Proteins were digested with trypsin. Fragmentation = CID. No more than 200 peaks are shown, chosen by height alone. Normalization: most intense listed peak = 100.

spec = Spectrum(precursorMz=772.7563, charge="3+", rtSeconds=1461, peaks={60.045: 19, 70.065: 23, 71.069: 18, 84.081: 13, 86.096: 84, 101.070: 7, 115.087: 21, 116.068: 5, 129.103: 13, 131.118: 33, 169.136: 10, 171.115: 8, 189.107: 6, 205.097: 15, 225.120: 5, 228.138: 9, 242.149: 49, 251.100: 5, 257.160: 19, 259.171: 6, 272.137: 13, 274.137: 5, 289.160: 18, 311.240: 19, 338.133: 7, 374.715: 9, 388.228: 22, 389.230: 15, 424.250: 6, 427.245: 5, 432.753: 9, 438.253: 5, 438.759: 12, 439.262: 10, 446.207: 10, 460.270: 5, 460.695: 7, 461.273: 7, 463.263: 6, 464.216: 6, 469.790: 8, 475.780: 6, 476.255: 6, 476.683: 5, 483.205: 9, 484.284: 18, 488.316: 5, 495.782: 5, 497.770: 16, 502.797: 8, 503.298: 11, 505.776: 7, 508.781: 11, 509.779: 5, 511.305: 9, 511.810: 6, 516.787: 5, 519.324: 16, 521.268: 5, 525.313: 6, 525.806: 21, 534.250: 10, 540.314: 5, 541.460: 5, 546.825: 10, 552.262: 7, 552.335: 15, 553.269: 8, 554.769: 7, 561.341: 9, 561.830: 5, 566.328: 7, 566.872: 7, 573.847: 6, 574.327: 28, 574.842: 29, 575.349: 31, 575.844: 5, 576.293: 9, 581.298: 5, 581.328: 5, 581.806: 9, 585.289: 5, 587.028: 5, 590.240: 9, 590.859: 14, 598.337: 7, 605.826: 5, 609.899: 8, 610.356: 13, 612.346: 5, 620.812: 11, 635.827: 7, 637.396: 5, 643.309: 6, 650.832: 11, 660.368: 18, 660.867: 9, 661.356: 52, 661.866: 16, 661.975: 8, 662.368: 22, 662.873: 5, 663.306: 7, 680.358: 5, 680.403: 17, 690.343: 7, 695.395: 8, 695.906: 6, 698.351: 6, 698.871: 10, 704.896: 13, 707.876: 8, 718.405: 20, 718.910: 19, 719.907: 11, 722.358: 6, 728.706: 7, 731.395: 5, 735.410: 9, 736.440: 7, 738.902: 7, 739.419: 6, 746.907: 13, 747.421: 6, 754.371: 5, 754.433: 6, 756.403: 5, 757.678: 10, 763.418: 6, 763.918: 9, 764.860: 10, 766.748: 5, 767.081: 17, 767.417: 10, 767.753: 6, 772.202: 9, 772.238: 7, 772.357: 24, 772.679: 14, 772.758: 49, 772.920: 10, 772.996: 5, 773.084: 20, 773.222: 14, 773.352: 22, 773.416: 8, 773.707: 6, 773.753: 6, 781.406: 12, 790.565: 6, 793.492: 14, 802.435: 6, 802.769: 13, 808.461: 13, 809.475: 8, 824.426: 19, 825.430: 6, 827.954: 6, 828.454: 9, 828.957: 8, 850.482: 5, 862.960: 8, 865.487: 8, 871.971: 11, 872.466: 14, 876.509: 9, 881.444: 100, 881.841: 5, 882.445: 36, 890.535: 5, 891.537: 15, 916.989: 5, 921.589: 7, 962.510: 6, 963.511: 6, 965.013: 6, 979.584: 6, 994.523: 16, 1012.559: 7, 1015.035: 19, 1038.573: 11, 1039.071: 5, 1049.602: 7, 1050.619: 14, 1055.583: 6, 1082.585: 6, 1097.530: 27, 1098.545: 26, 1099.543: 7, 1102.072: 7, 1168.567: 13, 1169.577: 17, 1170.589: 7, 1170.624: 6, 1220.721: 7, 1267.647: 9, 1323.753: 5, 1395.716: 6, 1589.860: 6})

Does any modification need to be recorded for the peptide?
No modification to report.

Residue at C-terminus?
Arginine (R).

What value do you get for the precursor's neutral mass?
By the relation M = (m/z − 1.00728) × 3, M is 2315.247 Da.

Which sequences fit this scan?
IQKNPVLQQVACLGYSSVVNR
Confidence: firm, 99%

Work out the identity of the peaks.
289.160 [y2 +NR], 388.228 [y3 +V], 574.327 [y5 +SV], 661.356 [y6 +S], 824.426 [y7 +Y], 881.444 [y8 +G], 994.523 [y9 +L], 497.770 [y9^2+], 1097.530 [y10 +C], 1168.567 [y11 +A], 1267.647 [y12 +V], 1395.716 [y13 +Q], 698.351 [y13^2+], 916.989 [y17^2+], 1102.072 [y20^2+ +QKN], 242.149 [b2 +IQ], 484.284 [b4 +KN], 581.328 [b5 +P], 680.403 [b6 +V], 793.492 [b7 +L], 461.273 [b8^2+ +Q], 1049.602 [b9 +Q], 525.313 [b9^2+], 574.842 [b10^2+ +V], 610.356 [b11^2+ +A], 661.866 [b12^2+ +C], 718.405 [b13^2+ +L], 746.907 [b14^2+ +G], 828.454 [b15^2+ +Y], 871.971 [b16^2+ +S], 965.013 [b18^2+ +SV], 272.137 [y2-17], 225.120 [b2-17], 516.787 [b9-17^2+], 566.328 [b10-17^2+], 862.960 [b16-18^2+], 766.748 [precursor-18^3+], 767.081 [precursor-17^3+], 251.100 [internal YS], 257.160 [internal QK], 274.137 [internal SSV], 338.133 [internal YSS], 424.250 [internal NPVL], 439.262 [internal KNPV], 60.045 [imm S], 70.065 [imm P], 84.081 [imm K-17], 86.096 [imm L/I], 101.070 [imm Q], 575.349 [b10^2+ M+1], 662.368 [b12^2+ M+1], 662.873 [b12^2+ M+2], 718.910 [b13^2+ M+1], 767.417 [precursor-17^3+ M+1], 767.753 [precursor-17^3+ M+2], 825.430 [y7 M+1], 828.957 [b15^2+ M+1], 872.466 [b16^2+ M+1], 882.445 [y8 M+1], 1169.577 [y11 M+1], 1170.589 [y11 M+2]

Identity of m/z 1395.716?
For m/z 1395.716, the assignment is y13: the last 13 residues (QVACLGYSSVVNR), charge 1+.

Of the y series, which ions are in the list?
y2, y3, y5, y6, y7, y8, y9, y10, y11, y12, y13, y17 and y20.

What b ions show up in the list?
b2, b4, b5, b6, b7, b8, b9, b10, b11, b12, b13, b14, b15, b16 and b18.